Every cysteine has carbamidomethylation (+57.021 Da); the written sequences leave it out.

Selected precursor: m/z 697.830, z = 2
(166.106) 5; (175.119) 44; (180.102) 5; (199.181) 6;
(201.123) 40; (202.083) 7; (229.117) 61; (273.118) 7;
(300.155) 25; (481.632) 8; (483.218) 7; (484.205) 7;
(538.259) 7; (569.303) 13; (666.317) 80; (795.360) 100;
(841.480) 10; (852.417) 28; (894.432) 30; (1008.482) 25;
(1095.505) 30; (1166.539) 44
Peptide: VEASNVEGATFDR [confident]
Mods: none
Bond coverage: 8 of 12
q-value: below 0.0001
From protein: UspA domain-containing protein (PA3309, Q9HYT5)
Protein positions: 77-89
Measured neutral mass: 1393.645 Da
Residues whose order the peaks leave open: V1-E2, G8-A9, T10-D12
Interpreted peaks: y1 (175.119), a2 (201.123), SN internal (202.083), b2 (229.117), y2-17 (273.118), b3 (300.155), b5-18 (483.218), b5-17 (484.205), y4 (538.259), y6 (666.317), y7 (795.360), y8 (894.432), y9 (1008.482), y10 (1095.505), y11 (1166.539)

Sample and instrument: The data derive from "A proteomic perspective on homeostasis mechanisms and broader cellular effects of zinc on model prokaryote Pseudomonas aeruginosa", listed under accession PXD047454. The sample was obtained from Pseudomonas aeruginosa PAO1. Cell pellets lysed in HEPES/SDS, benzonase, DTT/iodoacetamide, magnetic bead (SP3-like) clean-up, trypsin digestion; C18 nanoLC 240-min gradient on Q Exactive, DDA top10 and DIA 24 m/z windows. Conditions of this sample: material: cells; medium: M9 minimal medium; time: 16 h (mid-log phase). Protease: trypsin. Spectra from Q Exactive.